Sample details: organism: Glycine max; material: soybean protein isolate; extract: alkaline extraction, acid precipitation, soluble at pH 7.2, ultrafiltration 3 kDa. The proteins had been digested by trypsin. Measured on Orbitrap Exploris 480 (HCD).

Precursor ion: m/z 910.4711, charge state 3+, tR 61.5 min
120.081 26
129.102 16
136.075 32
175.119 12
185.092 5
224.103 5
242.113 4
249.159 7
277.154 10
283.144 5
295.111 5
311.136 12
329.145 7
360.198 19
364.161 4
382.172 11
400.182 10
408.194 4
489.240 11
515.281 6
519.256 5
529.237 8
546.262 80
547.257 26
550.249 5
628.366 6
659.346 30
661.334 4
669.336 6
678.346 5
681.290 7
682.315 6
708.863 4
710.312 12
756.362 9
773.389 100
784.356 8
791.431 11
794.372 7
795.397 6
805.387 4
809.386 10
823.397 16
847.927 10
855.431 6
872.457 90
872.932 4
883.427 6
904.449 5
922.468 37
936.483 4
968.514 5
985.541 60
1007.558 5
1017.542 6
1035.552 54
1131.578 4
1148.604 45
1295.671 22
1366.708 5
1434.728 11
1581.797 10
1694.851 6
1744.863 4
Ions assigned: 120.081 -> Imm-F | 136.075 -> Imm-Y | 175.119 -> y1 | 185.092 -> internal-PS | 224.103 -> internal-PSG-H2O | 242.113 -> internal-PSG | 249.159 -> internal-LY-CO | 277.154 -> internal-LY | 283.144 -> internal-FY-CO | 295.111 -> internal-YM | 311.136 -> internal-FY | 329.145 -> internal-PSGS | 360.198 -> y3 | 400.182 -> internal-PSGSA | 408.194 -> internal-LYM | 489.240 -> y4 | 515.281 -> b5 | 529.237 -> y5-NH3 | 546.262 -> y5 | 628.366 -> b6 | 659.346 -> y6 | 708.863 -> b14-H2O 2+ | 756.362 -> y7-NH3 | 773.389 -> y7 | 791.431 -> b7 | 847.927 -> y16 2+ | 855.431 -> y8-NH3 | 872.457 -> y8 | 872.932 -> b16 2+ | 922.468 -> b8 | 968.514 -> y9-NH3 | 985.541 -> y9 | 1007.558 -> a9 | 1017.542 -> b9-H2O | 1035.552 -> b9 | 1131.578 -> y10-NH3 | 1148.604 -> y10 | 1295.671 -> y11 | 1366.708 -> y12 | 1434.728 -> b14 | 1581.797 -> b15 | 1694.851 -> y16 | 1744.863 -> b16
Suggested sequence: LKTGDLYMIPSGSAFYLVNIGEGQR, probability 98%
Modifications: none
Precursor mass error: +0.7 ppm
Explained intensity: 82%
Bond coverage: 16 of 24
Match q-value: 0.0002
Measured neutral mass: 2728.391 Da
Stretches of unproven order: L1-D5, P10-S13, G23-Q24